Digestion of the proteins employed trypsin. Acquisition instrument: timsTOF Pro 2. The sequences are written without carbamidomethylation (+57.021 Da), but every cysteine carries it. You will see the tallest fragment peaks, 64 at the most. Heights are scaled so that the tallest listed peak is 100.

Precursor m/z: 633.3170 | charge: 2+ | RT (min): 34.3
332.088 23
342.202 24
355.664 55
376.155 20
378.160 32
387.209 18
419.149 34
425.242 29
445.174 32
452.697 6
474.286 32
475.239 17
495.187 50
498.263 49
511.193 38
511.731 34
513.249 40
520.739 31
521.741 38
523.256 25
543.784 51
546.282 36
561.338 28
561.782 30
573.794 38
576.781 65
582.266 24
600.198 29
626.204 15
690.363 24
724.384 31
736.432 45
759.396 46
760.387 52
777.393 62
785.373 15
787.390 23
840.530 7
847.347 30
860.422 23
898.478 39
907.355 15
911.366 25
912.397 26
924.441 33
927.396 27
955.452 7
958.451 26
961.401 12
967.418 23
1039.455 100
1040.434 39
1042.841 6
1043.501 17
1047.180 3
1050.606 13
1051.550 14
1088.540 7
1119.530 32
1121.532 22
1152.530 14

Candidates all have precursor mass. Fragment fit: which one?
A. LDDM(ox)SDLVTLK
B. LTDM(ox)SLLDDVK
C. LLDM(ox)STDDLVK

C.

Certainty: very strong
Ion assignments: 342.202 -> b3; 474.286 -> y4; 511.731 -> y9-NH3^2; 576.781 -> y10^2; 690.363 -> y6; 759.396 -> y7-H2O; 760.387 -> y7-NH3; 777.393 -> y7; 907.355 -> b8; 924.441 -> y8; 1039.455 -> y9; 1088.540 -> y10-CH4SO; 1119.530 -> b10; 1152.530 -> y10